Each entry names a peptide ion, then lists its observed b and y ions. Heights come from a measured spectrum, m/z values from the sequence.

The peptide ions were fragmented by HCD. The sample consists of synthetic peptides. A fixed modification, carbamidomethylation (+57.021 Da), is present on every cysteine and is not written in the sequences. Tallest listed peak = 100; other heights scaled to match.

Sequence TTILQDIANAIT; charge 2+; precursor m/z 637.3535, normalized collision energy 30
120.066 : 74 y1+
203.103 : 34 b2+
233.150 : 66 y2+
316.187 : 18 b3+
672.356 : 29 b6+
785.440 : 38 b7+
856.477 : 23 b8+
1041.557 : 100 b10+

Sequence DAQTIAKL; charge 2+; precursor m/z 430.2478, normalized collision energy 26
132.102 : 22 y1+
187.071 : 60 b2+
222.663 : 2 y4++
260.197 : 47 y2+
273.186 : 1 y5++
315.130 : 20 b3+
331.234 : 51 y3+
337.216 : 15 y6++
364.701 : 2 b7++
372.734 : 1 y7++
416.178 : 16 b4+
444.318 : 30 y4+
529.262 : 5 b5+
545.366 : 100 y5+
600.299 : 7 b6+
673.424 : 44 y6+
728.394 : 1 b7+
744.461 : 2 y7+

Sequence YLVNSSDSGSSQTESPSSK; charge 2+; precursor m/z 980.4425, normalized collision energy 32
147.113 : 6 y1+
234.145 : 9 y2+
277.155 : 100 b2+
321.177 : 7 y3+
376.223 : 14 b3+
418.230 : 68 y4+
490.266 : 5 b4+
505.262 : 47 y5+
577.298 : 2 b5+
634.304 : 13 y6+
735.352 : 21 y7+
863.411 : 5 y8+
950.443 : 16 y9+
1037.475 : 7 y10+
1094.496 : 21 y11+
1181.528 : 20 y12+
1296.555 : 17 y13+
1383.587 : 20 y14+
1470.619 : 18 y15+
1584.662 : 19 y16+
1683.730 : 4 y17+

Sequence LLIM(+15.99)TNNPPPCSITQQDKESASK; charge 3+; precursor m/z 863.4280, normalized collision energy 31
147.113 : 2 y1+
227.175 : 2 b2+
234.145 : 3 y2+
392.214 : 7 y4+
649.352 : 5 y6+
702.385 : 2 b6+
764.378 : 3 y7+
789.875 : 12 y14++
816.428 : 4 b7+
838.401 : 33 y15++
886.928 : 100 y16++
892.437 : 4 y8+
943.949 : 6 y17++
1000.971 : 4 y18++
1121.543 : 7 y10+
1321.659 : 2 y12+
1578.743 : 7 y14+
1675.796 : 4 y15+